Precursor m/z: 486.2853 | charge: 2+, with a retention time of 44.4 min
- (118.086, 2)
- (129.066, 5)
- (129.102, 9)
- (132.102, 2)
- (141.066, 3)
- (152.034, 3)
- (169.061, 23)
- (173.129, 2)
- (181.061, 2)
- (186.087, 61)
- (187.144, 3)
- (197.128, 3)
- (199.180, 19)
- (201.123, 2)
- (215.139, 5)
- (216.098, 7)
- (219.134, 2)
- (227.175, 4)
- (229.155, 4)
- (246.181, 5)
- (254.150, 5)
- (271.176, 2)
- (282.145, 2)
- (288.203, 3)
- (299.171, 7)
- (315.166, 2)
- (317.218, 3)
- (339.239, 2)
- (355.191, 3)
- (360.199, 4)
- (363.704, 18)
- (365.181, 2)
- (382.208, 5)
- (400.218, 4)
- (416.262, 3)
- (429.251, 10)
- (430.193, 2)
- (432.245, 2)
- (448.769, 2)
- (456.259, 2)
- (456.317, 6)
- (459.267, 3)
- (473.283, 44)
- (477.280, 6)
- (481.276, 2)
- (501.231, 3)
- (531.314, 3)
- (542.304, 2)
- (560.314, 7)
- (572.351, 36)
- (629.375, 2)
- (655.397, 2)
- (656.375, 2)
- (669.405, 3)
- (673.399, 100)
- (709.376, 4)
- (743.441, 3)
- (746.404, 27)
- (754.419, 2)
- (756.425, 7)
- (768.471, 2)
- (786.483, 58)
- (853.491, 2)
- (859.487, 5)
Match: GQITVGQRI
Conf.: almost certain, 99%
Molecular formula: C41H74N14O13; Precursor error: +0.1 ppm; Intensity explained: 66%; Protein: Serine/threonine-protein kinase B-raf (BRAF, P15056); Protein's organism: Homo sapiens
Peak labels:
132.10 → y1
169.06 → b2-NH3
173.13 → int(TV-CO)
186.09 → b2
187.14 → int(IT-CO)
197.13 → int(IT-H2O)
201.12 → int(TV)
215.14 → int(IT)
271.18 → a3
282.15 → b3-NH3
288.20 → y2
299.17 → b3
382.21 → b4-H2O
400.22 → b4
416.26 → y3
448.77 → y8-H2O 2+
456.26 → y4-NH3
473.28 → y4
477.28 → precursor-H2O 2+
481.28 → b5-H2O
572.35 → y5
656.38 → y6-NH3
673.40 → y6
768.47 → y7-H2O
786.48 → y7
Probable co-eluting peptide: IISQVDAKV, charge 2, m/z 486.79; its peaks: y1 118.09, b2 227.18, y2 246.18, y3 317.22, y4 432.25, y5 531.31, y7 746.40, y8 859.49

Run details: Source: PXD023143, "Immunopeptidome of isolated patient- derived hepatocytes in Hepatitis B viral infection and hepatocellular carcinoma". Derived from Homo sapiens. Sample details: extract: HLA-I bound peptides (immunoprecipitation). Undigested sample; no protease applied. Precursors were fragmented using HCD; instrument: Orbitrap Fusion Lumos.